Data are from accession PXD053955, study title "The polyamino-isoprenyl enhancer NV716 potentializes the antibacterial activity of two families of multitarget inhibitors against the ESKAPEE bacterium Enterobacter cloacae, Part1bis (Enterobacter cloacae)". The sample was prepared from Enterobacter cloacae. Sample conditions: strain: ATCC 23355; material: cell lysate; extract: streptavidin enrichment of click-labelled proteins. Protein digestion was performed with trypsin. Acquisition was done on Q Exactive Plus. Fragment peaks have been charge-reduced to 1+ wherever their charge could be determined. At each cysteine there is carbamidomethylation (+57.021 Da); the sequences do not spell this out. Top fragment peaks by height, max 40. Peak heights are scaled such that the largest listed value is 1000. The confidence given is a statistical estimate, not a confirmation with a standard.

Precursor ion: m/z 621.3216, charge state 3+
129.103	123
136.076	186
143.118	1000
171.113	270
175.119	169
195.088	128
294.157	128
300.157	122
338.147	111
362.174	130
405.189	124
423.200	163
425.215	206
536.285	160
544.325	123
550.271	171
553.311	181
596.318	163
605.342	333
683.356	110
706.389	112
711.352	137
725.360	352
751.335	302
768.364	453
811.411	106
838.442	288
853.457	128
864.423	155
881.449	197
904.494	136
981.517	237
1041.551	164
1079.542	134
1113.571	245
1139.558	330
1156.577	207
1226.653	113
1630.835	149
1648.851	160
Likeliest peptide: GIEVGHIFQLGDK(carb)YSR
Confidence in the match: fairly confident, 90%
Molecular formula: C83H128N24O25
Mass error: -2.8 ppm
Explained intensity: 57%
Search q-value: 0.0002
Neutral mass: 1860.943 Da
Order not shown by the fragments: G1-I2, V4-I7, G11-D12, Y14-S15
Peak labels: 136.076 [imm Y]; 143.118 [a2]; 171.113 [b2]; 175.119 [y1]; 195.088 [internal GH]; 294.157 [internal VGH]; 300.157 [b3]; 423.200 [internal EVGH]; 425.215 [y3]; 596.318 [y4]; 706.389 [b7]; 751.335 [y6-NH3]; 768.364 [y6]; 853.457 [b8]; 864.423 [y7-NH3]; 881.449 [y7]; 981.517 [b9]; 1139.558 [y9-NH3]; 1156.577 [y9]